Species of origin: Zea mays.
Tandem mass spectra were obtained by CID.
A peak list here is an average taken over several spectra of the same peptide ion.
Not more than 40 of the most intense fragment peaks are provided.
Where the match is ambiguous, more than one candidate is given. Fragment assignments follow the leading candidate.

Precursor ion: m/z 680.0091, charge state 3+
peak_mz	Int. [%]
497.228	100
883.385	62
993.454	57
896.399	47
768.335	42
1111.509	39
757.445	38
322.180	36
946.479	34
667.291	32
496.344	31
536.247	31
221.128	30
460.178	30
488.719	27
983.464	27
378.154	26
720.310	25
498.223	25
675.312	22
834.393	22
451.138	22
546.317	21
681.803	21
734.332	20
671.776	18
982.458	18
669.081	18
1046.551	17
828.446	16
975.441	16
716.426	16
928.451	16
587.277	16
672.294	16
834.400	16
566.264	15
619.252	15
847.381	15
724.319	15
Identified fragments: y2 322.18; internal-YGDD 451.14; y8-NH3++ 488.72; b5 496.34; y8++ 497.23; y5 667.29; b7 716.43; y6 768.34; y7 896.40; b9-H2O 928.45; b9 946.48; y8-H2O 975.44; y8 993.45
Hits: {"IVIGLYGDDVPQTTEN[+0.9840]FR": "very high, 99%"}
PTMs: deamidation on N16
Molecular formula: C91H140N22O31
Share of listed intensity explained: 43%
Order not shown by the fragments: I1-L5, Y6-G7, T14-N16, F17-R18